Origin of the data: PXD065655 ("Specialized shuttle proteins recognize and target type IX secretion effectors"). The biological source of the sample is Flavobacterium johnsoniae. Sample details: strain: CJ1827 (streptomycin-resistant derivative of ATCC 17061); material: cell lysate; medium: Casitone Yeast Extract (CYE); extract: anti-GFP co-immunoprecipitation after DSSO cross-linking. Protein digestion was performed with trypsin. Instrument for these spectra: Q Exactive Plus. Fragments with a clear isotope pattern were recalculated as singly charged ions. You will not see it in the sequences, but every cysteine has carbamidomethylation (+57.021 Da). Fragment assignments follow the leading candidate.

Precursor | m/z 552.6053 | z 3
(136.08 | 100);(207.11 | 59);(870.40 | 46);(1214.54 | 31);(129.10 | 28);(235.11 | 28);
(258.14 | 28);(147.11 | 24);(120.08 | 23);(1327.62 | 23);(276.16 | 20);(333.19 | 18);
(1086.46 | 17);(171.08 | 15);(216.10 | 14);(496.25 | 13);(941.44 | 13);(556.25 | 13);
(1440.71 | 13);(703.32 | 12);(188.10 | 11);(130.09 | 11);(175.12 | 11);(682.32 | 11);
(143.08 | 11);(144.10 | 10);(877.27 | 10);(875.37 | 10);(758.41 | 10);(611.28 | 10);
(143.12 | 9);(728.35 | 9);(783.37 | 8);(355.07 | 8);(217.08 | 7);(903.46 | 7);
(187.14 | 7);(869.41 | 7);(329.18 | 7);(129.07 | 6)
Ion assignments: {"147.11": "y1 +K", "276.16": "y2 +E", "728.35": "y6", "1214.54": "y10", "1327.62": "y11 +L", "1440.71": "y12 +L", "216.10": "b2 +NT", "329.18": "b3 +L", "129.10": "y1-18", "130.09": "y1-17", "258.14": "y2-18", "682.32": "b12-17^2", "188.10": "a2", "120.08": "imm F"}
Best hit: NTLLSFDHHVTDEK (90%)
PTMs: none
Elemental formula: C72H110N20O25
Monoisotopic mass: 1654.7951 Da
Mass error: -0.6 ppm
Observed mass: 1654.794 Da
Order taken from the database: N1-T2, S5-H8, H9-D12